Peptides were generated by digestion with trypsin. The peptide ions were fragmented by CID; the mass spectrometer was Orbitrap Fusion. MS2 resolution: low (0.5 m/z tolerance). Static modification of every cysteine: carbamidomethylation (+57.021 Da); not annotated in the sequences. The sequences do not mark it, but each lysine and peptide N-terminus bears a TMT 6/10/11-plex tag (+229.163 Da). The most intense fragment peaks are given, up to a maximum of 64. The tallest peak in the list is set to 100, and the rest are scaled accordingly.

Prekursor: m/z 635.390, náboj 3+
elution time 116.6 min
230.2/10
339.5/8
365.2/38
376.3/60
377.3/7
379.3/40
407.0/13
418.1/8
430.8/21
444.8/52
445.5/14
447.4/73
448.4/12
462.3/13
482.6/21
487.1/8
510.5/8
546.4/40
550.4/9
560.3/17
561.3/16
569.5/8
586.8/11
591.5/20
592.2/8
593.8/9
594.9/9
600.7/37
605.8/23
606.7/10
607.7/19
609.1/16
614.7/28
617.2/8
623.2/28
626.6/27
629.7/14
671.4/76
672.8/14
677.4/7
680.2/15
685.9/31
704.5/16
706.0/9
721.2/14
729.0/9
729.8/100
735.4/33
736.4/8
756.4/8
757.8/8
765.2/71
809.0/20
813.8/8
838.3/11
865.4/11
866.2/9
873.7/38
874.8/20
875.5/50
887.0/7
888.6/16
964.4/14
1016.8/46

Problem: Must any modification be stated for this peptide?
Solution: No modifications to list.

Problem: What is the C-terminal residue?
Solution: Arginine, R.

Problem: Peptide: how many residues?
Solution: 13 amino acid residues.

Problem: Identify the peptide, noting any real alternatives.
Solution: KGLMPSQIGVFLR
ID confidence: almost certain, 99%

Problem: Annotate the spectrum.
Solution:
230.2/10 ?
339.5/8 ?
365.2/38 ?
376.3/60 ?
377.3/7 ?
379.3/40 b3++
407.0/13 ?
418.1/8 y3-NH3+
430.8/21 ?
444.8/52 b4++
445.5/14 ?
447.4/73 ?
448.4/12 ?
462.3/13 ?
482.6/21 ?
487.1/8 ?
510.5/8 ?
546.4/40 ?
550.4/9 ?
560.3/17 ?
561.3/16 ?
569.5/8 ?
586.8/11 ?
591.5/20 y5+
592.2/8 ?
593.8/9 ?
594.9/9 ?
600.7/37 b7++
605.8/23 ?
606.7/10 ?
607.7/19 ?
609.1/16 ?
614.7/28 ?
617.2/8 ?
623.2/28 ?
626.6/27 ?
629.7/14 p-H2O+++
671.4/76 ?
672.8/14 ?
677.4/7 ?
680.2/15 ?
685.9/31 b9++
704.5/16 y6+
706.0/9 ?
721.2/14 ?
729.0/9 ?
729.8/100 ?
735.4/33 b10++
736.4/8 ?
756.4/8 ?
757.8/8 ?
765.2/71 ?
809.0/20 b11++
813.8/8 ?
838.3/11 ?
865.4/11 b12++
866.2/9 ?
873.7/38 ?
874.8/20 ?
875.5/50 ?
887.0/7 ?
888.6/16 b4+
964.4/14 ?
1016.8/46 y9+

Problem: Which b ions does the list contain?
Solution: b3, b4, b7, b9, b10, b11 and b12.

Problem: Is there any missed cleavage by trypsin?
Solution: Cleavage did not occur after K1; the total is 1.

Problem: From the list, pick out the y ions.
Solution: y5, y6 and y9.

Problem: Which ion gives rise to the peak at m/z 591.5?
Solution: m/z 591.5 is y5+: the last 5 residues (GVFLR), charge 1+.